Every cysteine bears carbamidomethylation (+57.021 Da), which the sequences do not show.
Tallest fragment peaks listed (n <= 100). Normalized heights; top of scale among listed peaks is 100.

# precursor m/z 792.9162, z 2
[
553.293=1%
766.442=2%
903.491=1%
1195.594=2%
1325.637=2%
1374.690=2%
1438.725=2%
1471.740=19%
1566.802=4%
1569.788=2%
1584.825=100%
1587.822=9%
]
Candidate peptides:
  IPENVEHYK(hib)ELK (0.85)
  something unlisted (0.15)
Modifications: hydroxyisobutyrylation on K9
Error: -1.1 ppm
Cleavages seen: 7 of 11
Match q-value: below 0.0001
Protein: Alpha-1,3/1,6-mannosyltransferase ALG2 (Alg2, Q9DBE8)
Location: 274-285
Neutral mass: 1583.818 Da
Marked peaks:
ion	m/z
b5	553.293
y5	766.442
y6	903.491
b10	1325.637
y10	1374.690
b11	1438.725
y11	1471.740
precursor	1584.825

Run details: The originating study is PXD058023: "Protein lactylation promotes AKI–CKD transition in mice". The sample is from Mus musculus. For digestion, trypsin was used. Mass spectrometer used: timsTOF Pro. Charge deconvolution was applied to those fragments whose charge was readable.